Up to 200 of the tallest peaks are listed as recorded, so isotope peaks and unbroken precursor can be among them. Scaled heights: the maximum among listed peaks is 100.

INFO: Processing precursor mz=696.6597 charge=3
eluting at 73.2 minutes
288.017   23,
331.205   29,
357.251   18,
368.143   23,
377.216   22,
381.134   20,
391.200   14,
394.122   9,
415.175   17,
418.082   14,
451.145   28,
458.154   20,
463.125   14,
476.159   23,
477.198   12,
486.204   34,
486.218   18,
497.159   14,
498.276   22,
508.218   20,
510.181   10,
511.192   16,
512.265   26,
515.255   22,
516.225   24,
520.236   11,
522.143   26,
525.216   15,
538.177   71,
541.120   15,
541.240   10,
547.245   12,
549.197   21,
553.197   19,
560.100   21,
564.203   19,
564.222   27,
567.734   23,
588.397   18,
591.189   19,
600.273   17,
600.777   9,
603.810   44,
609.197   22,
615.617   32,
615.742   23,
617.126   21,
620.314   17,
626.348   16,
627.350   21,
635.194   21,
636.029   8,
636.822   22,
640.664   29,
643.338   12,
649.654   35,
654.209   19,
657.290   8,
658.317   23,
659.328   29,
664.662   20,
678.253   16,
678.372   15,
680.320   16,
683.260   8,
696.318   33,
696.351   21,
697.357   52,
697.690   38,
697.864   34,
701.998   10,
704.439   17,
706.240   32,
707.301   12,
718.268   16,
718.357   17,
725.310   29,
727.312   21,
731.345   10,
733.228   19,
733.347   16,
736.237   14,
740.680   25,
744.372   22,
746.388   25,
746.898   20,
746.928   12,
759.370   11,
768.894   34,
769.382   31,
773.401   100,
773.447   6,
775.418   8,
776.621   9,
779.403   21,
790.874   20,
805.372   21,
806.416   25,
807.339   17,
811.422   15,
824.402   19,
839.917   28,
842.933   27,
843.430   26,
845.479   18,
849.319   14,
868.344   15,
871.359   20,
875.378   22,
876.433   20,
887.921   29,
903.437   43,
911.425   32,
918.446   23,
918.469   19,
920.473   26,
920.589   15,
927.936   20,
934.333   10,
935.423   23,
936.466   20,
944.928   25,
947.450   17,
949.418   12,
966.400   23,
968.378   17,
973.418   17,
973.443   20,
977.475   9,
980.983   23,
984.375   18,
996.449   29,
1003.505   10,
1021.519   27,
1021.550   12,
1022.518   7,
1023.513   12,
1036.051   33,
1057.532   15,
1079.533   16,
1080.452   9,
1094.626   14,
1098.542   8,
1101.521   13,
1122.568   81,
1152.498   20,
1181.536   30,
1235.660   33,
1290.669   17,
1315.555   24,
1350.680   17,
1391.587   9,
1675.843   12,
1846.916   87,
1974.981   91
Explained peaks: y4 at 498.276 | y5 at 626.348 | y6 at 773.401 | y7 at 920.473 | y8 at 1021.519 | y9 at 1122.568 | y10 at 1235.660 | y11 at 1350.680 | b9 at 966.400 | b12 at 1315.555 | y7-NH3 at 903.437 | y8-H2O at 1003.505 | y16-H2O++ at 935.423 | y8 iso1 at 1022.518
Matches:
1. VTDSGDYDITTFFQSHVR (prob. 90%)
Modifications: none | Monoisotopic mass: 2086.9596 Da | Explained intensity: 13% | Backbone bonds with an ion: 8 of 17 | Neutral mass: 2086.957 Da | Order taken from the database: V1-Y7, S15-R18

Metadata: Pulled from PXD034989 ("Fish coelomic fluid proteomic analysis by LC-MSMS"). The digesting enzyme was trypsin. Run on timsTOF Pro.